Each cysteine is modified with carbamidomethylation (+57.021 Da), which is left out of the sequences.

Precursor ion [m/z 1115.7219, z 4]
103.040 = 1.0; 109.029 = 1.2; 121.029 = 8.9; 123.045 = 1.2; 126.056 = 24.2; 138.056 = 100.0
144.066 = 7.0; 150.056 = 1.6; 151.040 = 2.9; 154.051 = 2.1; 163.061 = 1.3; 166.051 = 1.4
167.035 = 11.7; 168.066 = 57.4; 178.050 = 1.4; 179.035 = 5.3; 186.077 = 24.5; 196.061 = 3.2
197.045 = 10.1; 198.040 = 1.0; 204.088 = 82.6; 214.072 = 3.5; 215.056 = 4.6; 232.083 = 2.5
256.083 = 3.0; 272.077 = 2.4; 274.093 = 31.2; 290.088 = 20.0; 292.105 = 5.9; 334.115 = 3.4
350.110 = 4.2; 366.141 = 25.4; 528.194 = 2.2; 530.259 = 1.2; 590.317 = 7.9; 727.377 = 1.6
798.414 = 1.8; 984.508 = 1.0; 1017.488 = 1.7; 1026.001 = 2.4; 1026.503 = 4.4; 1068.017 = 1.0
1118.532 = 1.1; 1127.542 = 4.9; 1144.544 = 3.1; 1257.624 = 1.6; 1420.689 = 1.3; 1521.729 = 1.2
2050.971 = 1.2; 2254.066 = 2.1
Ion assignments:
mz,ion
590.317,y6
727.377,y7 +H
798.414,y8 +A
984.508,y10 +SV
1144.544,y11 +C
1257.624,y12 +I
1420.689,y13 +Y
1521.729,y14 +T
530.259,b5
138.056,HexNAc fragment
144.066,HexNAc fragment
168.066,HexNAc-2H2O
186.077,HexNAc-H2O
204.088,HexNAc
274.093,NeuAc-H2O
292.105,NeuAc
366.141,HexHexNAc
528.194,Hex2HexNAc
1026.001,Y0++
1127.542,Y1++
2050.971,Y0
2254.066,Y1
1026.503,Y0++ isotope
Ranking:
1) SSLN(HexNAc5Hex5NeuAc2)QTYICSVAHPASSTK picked at isotope +1 - 90%
Modified residues: an N-glycan of composition HexNAc5Hex5NeuAc2 on N4
Cleavages seen: 8 of 18
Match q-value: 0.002
Order taken from the database: S1-Q5, S10-V11, P14-K19

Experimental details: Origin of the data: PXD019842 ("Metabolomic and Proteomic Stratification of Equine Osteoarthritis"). The sample was taken from Equus caballus. Recorded for this sample: material: synovial fluid; extract: native (no depletion). enzyme=trypsin. The mass spectrometer was Q Exactive.